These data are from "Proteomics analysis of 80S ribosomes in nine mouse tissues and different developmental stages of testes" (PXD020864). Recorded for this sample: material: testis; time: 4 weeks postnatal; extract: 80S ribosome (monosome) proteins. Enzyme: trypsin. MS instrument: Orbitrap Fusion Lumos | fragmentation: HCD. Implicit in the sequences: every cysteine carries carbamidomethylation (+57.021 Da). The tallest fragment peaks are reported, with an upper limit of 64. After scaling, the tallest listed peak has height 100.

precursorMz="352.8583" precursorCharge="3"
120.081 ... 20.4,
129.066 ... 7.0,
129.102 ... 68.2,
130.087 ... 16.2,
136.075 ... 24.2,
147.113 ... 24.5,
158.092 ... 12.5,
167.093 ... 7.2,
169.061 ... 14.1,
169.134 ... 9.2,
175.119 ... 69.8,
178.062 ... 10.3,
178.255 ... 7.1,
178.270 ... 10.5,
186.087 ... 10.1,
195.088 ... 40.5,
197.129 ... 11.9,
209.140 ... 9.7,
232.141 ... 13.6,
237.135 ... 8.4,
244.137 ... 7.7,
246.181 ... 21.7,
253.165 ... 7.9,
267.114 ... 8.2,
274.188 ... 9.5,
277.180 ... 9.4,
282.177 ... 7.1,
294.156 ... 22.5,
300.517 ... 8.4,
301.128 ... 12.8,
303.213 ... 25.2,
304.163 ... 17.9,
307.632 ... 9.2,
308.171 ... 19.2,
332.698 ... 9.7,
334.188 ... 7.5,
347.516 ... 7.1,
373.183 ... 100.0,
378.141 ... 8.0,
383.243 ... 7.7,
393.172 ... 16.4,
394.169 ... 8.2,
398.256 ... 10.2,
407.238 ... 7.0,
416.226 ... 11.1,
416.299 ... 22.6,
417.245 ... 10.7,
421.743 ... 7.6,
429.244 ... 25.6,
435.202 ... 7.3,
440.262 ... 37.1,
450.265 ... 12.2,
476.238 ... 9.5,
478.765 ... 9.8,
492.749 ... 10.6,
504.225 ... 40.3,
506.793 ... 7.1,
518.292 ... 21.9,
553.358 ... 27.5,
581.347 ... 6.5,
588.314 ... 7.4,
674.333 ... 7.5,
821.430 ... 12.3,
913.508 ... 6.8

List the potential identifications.
RTDMLGHVK
Certainty: confident

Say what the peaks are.
b3	373.18
y1-H2O	129.10
b4	504.23
y4	440.26
y1	147.11
int(GHV)	294.16
y2	246.18
int(LGH)	308.17
y1-NH3	130.09
y5 2+	277.18
y3	383.24
b6	674.33
y6-NH3 2+	334.19
int(LGHV)	407.24

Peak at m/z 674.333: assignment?
The peak at m/z 674.333 is b6: the first 6 residues (RTDMLG), charge 1+.

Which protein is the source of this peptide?
tRNA (guanine(27)-N(2))-dimethyltransferase (Trmt1l, A2RSY6), residues 193 to 201.